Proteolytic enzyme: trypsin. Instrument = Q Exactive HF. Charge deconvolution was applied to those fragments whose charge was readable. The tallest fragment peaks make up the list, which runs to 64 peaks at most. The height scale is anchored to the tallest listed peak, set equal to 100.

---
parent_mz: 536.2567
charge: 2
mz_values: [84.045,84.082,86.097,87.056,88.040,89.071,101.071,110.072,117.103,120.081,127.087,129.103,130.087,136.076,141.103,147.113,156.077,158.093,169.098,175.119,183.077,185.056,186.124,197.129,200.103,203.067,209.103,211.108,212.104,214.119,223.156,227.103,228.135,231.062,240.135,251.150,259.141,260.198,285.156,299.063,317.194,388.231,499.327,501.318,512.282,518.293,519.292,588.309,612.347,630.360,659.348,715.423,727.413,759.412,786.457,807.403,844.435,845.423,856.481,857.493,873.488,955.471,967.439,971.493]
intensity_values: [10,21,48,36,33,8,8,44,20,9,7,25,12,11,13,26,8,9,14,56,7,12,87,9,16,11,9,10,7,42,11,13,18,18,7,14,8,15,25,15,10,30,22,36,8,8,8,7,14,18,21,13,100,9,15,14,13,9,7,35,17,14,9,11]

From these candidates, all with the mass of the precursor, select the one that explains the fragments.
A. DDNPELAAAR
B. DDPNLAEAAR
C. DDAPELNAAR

A, i.e. DDNPELAAAR. A count of matched b and y ions gives 7 for A, 5 for B and 3 for C.

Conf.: confident
Peak annotations: 84.045 = immonium E-18, 86.097 = immonium L/I, 87.056 = immonium N, 88.040 = a1, 158.093 = y1-17, 175.119 = y1, 203.067 = a2, 214.119 = internal AAA, 231.062 = b2, 317.194 = y3, 388.231 = y4, 501.318 = y5, 612.347 = y6-18, 630.360 = y6, 727.413 = y7